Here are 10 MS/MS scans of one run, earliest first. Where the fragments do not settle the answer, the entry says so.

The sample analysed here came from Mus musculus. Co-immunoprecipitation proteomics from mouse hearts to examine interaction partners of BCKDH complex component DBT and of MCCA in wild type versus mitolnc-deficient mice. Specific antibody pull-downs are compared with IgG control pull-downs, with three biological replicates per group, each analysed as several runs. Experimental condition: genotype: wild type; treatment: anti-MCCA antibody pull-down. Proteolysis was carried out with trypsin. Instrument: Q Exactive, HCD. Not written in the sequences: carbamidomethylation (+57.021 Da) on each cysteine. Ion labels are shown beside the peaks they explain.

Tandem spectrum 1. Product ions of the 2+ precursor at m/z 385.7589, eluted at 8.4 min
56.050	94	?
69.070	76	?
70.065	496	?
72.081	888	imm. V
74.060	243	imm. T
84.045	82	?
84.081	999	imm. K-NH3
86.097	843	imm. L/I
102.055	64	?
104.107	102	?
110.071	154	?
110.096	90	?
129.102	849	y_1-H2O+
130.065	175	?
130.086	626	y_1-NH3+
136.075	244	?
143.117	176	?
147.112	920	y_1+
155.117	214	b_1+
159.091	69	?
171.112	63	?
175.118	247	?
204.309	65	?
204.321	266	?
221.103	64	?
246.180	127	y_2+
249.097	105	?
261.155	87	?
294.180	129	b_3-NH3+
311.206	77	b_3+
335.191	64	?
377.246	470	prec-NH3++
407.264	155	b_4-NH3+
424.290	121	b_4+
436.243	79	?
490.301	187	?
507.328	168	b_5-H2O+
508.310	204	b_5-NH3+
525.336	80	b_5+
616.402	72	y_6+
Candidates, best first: {"[+26.0157]-KGVITVK": "90%"}
Monoisotopic mass: 769.5062 Da
Mass error: -3.8 ppm
Protein match: 60 kDa heat shock protein, mitochondrial (Hspd1, P63038)
Protein positions: 196-202
Taxon: Mus musculus

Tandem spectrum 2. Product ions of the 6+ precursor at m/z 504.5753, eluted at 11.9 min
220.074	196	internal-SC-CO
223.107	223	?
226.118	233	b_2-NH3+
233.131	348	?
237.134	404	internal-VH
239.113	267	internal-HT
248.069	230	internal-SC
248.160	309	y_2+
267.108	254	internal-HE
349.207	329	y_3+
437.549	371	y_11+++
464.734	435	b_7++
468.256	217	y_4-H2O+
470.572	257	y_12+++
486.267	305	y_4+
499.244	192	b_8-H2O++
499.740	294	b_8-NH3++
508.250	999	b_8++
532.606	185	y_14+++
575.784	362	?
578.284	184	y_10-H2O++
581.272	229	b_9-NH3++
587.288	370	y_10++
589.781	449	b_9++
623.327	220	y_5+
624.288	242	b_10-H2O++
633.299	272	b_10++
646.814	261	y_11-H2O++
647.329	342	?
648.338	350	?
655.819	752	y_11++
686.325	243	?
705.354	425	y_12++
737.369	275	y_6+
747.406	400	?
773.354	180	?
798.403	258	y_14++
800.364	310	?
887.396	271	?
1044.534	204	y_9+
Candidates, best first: {"KNWVERN[+0.9840]SYSCSVVHEGLHNHHTTK with an M+2 precursor": "60%", "KN[+0.9840]WVERNSYSCSVVHEGLHNHHTTK with an M+2 precursor": "25%"}

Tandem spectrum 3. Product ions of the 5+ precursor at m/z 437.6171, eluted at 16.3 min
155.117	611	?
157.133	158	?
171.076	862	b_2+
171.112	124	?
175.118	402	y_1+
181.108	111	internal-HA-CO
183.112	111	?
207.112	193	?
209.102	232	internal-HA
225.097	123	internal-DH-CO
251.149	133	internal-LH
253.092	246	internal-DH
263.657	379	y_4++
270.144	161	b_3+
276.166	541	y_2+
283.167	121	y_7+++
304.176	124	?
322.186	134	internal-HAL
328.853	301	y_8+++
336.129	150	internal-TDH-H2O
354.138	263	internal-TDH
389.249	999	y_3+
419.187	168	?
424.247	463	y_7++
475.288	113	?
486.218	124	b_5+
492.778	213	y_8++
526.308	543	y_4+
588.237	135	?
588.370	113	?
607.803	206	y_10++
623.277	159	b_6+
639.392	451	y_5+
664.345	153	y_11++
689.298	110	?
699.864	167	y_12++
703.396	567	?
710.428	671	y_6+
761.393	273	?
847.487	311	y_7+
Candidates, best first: {"[+26.0157]-SGVTDHYALDDHHALHLTR": "90%"}
Monoisotopic mass: 2183.0508 Da
Mass error: -0.8 ppm
Protein match: Methylcrotonoyl-CoA carboxylase beta chain, mitochondrial (Mccc2, Q3ULD5)
Protein positions: 270-288
Taxon: Mus musculus

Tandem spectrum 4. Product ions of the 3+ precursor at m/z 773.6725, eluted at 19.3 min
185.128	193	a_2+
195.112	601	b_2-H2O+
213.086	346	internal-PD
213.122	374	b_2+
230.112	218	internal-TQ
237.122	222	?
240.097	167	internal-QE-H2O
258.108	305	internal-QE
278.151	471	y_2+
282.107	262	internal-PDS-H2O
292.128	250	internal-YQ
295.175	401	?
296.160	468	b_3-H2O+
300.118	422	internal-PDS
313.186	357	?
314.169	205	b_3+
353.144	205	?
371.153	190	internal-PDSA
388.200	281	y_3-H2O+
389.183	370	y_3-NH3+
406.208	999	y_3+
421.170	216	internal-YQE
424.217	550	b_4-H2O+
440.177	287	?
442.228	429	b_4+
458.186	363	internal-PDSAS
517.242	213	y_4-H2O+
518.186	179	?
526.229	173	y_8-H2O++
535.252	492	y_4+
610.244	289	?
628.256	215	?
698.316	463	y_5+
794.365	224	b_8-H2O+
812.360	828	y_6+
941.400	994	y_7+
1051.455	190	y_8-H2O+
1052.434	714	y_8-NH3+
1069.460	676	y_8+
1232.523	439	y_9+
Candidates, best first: {"[+42.0106]-LGTQPDSASSTYQENYEQMK": "90%"}
Monoisotopic mass: 2318.0009 Da
Mass error: -2.2 ppm
Protein match: Methylcrotonoyl-CoA carboxylase beta chain, mitochondrial (Mccc2, Q3ULD5)
Protein positions: 31-50
Taxon: Mus musculus

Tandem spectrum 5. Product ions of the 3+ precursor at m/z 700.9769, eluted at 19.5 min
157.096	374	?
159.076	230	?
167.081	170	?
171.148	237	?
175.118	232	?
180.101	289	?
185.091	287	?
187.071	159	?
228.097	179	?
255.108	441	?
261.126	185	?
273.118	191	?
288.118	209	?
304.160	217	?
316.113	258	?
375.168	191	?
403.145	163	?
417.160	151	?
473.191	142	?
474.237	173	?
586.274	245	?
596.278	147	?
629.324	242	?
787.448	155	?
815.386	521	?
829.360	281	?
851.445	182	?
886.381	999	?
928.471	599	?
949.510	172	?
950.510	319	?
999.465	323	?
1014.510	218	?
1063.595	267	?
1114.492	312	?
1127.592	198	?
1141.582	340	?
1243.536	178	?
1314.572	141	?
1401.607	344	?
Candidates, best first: no peptide assigned

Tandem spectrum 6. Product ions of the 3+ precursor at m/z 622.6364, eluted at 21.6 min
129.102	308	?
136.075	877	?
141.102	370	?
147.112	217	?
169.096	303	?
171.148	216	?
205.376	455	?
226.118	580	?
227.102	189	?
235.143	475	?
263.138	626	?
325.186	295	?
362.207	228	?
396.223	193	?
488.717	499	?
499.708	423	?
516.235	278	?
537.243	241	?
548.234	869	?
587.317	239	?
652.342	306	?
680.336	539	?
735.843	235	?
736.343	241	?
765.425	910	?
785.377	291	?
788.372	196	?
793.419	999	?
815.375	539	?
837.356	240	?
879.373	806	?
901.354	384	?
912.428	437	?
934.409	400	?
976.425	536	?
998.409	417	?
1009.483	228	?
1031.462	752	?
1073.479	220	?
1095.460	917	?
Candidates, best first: no reliable match

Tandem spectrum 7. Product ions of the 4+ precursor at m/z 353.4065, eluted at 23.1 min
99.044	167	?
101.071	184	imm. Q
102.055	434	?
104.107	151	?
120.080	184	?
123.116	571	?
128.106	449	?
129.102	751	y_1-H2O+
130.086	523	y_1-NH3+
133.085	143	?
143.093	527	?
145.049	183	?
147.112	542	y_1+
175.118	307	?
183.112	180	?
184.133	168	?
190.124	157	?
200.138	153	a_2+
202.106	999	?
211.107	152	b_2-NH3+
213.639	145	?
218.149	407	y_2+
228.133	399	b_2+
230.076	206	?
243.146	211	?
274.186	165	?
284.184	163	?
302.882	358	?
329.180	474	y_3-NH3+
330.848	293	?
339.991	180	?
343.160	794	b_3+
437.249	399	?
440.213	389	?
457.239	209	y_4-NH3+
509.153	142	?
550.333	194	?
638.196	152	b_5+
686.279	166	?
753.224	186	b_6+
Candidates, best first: {"LNDLEDALQQAK, carrying an iron(III) ion in place of three protons (+52.911 Da) at an undetermined site": "90%"}
Protein match: Keratin, type II cytoskeletal 1 (KRT1, P04264)
Protein positions: 444-455
Taxon: Homo sapiens

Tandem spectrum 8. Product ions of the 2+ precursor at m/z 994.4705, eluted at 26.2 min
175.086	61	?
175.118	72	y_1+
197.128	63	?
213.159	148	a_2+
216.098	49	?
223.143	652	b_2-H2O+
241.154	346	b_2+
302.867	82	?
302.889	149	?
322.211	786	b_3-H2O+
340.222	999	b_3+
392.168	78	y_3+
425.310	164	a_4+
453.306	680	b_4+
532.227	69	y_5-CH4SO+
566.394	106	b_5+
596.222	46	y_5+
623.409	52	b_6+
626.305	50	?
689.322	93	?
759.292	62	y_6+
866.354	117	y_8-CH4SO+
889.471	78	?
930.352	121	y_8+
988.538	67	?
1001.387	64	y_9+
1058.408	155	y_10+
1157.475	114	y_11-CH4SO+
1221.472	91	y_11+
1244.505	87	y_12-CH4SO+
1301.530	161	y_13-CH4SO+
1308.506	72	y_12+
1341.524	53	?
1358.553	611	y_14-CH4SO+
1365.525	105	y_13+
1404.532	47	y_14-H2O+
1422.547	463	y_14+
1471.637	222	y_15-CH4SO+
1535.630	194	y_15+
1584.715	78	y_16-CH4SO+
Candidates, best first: {"[+26.0157]-ITVIIGGSYGAGNYGM[+15.9949]CGR": "90%"}
Monoisotopic mass: 1986.9292 Da
Mass error: -1.4 ppm
Protein match: Methylcrotonoyl-CoA carboxylase beta chain, mitochondrial (Mccc2, Q3ULD5)
Protein positions: 437-455
Taxon: Mus musculus

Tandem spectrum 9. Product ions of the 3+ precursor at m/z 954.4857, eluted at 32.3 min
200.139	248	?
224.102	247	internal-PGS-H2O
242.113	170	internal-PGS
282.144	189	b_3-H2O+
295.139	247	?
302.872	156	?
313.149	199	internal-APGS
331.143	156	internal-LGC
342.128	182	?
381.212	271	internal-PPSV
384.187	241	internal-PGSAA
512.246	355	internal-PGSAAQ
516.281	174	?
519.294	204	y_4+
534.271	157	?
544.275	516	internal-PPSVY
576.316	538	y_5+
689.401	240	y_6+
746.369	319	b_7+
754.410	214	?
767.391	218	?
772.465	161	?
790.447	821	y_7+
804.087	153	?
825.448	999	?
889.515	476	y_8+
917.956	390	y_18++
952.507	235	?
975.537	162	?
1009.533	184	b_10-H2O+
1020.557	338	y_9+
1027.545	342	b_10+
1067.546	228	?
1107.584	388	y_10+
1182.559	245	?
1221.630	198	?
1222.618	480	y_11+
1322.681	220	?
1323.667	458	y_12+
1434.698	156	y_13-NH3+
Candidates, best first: {"TTPPSVYPLAPGSAAQTN[+0.9840]SMVTLGCLVK": "80%", "TTPPSVYPLAPGSAAQ[+0.9840]TNSMVTLGCLVK": "5%"}
Positional isomers that this scan does not fully resolve.

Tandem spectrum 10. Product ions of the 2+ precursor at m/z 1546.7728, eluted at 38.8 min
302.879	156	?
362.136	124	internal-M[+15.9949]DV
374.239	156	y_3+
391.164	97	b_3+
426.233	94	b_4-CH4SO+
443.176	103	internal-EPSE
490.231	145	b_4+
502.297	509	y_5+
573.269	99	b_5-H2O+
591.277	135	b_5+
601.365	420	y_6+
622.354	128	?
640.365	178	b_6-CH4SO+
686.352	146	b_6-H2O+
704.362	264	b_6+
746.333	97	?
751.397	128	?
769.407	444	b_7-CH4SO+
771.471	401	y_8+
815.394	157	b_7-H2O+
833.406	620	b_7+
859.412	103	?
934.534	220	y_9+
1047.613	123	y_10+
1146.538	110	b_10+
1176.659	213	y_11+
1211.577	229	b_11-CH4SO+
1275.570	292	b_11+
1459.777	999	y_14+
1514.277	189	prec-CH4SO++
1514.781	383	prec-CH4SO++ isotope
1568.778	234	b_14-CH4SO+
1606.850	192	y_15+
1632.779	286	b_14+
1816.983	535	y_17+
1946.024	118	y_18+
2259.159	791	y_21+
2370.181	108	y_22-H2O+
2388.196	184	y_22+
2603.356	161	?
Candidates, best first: {"KM[+15.9949]DVTIEPSEEPLFPADELYGIVGANLK with an M+1 precursor": "99%"}
Monoisotopic mass: 3090.5471 Da
Protein match: Methylcrotonoyl-CoA carboxylase beta chain, mitochondrial (Mccc2, Q3ULD5)
Protein positions: 299-326
Taxon: Mus musculus